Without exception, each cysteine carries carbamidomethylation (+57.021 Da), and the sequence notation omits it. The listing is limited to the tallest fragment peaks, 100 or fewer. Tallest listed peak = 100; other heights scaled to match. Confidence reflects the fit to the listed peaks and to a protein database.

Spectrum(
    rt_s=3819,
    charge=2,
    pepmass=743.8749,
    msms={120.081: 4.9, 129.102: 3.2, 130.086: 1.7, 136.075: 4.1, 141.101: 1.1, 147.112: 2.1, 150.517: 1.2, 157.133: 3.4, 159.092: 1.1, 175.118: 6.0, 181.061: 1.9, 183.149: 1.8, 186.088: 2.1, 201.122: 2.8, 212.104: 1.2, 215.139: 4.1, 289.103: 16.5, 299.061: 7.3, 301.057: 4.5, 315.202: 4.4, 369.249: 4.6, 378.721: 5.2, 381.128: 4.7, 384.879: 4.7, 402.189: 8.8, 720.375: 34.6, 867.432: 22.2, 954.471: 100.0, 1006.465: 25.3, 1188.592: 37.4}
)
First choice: ALNSFSFGQVNFR, high
Modified residues: none
Theoretical neutral mass: 1485.7365 Da
Mass error: -0.8 ppm
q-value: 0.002
Observed mass: 1485.735 Da
Order not shown by the fragments: A1-N3, S4-F5, G8-F12
Peak labels:
120.081 imm. F
157.133 a2
175.118 y1
186.088 internal GQ
720.375 y6
867.432 y7
954.471 y8
1188.592 y10

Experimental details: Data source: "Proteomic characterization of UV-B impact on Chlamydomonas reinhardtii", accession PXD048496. The sample was sourced from Chlamydomonas reinhardtii. Recorded for this sample: material: cells, membrane-enriched pellet; treatment: UV-B; time: 16 h; medium: High Salt Medium. Protease: trypsin. The instrument used was Q Exactive HF.